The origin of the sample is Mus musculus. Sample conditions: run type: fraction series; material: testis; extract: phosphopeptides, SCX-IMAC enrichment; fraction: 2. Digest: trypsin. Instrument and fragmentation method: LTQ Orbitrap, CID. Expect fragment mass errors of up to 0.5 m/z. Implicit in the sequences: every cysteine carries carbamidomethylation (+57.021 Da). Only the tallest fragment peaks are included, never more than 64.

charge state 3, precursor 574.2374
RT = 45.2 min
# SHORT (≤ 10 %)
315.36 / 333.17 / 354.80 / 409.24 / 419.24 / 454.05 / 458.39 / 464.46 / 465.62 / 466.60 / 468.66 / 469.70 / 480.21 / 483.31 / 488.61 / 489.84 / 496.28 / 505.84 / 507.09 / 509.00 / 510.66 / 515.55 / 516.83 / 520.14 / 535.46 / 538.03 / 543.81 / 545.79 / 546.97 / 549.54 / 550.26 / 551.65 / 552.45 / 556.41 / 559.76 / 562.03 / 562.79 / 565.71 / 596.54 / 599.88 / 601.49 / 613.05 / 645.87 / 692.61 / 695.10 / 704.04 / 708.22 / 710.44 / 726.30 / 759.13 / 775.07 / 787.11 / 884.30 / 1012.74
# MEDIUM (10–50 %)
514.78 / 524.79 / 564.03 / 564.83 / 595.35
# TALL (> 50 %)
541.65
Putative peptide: T(ph)RS(ph)LS(ph)VEIVYEGK
Assignment confidence: fairly high, 95%
Modifications: phosphorylation on T1, phosphorylation on S3 and phosphorylation on S5
Chemical formula: C65H112N17O31P3
Error: -1.1 ppm
Cleavages seen: 6 of 12
Source protein: E3 ubiquitin-protein ligase Topors (Topors, Q80Z37)
Order not shown by the fragments: T1-S5, E11-K13
Peak identities: 333.17 = y3, 419.24 = y7^2, 458.39 = b7-H3PO4^2, 468.66 = y8^2, 496.28 = y4, 507.09 = b7^2, 514.78 = b8-H3PO4^2, 520.14 = b4-H3PO4, 541.65 = p-H3PO4^3, 564.03 = b8^2, 595.35 = y5, 596.54 = y5 M+1, 645.87 = b10-H3PO4^2, 708.22 = y6